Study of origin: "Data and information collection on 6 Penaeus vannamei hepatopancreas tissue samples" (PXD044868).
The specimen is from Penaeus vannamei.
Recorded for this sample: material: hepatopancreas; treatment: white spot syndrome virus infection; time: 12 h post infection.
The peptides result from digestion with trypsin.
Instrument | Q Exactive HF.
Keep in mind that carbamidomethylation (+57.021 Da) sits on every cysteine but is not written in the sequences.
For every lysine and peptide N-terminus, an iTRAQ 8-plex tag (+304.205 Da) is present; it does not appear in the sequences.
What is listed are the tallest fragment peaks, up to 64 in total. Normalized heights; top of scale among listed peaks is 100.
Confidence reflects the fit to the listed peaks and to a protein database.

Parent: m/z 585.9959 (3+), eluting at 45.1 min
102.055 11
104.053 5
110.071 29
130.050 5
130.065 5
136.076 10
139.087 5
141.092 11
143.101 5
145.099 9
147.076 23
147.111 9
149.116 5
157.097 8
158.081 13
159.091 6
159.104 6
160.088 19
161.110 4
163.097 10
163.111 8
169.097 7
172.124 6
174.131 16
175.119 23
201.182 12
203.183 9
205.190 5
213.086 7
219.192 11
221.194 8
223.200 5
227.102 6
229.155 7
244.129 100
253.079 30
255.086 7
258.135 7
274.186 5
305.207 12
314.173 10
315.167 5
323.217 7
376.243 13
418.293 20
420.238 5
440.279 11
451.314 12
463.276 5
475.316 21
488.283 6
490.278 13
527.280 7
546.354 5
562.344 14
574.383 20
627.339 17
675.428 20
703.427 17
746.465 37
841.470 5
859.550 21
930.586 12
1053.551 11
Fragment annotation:
| m/z | ion |
|---|---|
| 110.071 | immonium H |
| 175.119 | y1 |
| 475.316 | b2 |
| 574.383 | b3 |
| 418.293 | b1 |
| 703.427 | b4 |
| 627.339 | y5 |
| 490.278 | y4 |
| 102.055 | immonium E |
| 1053.551 | y9 |
| 314.173 | y5++ |
| 527.280 | y9++ |
| 104.053 | immonium M |
| 841.470 | y7 |
Proposed sequence: LGVEPDTLHALMR
Estimated probability: 0.99
Alternatives: none found
Modifications: only the fixed ones
Precursor error: +0.2 ppm
Cleavages seen: 8 of 12
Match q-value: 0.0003
Source protein: E3 ubiquitin-protein ligase HUWE1 (C7M84_018995, A0A423SFV5)
Position in protein: 129-141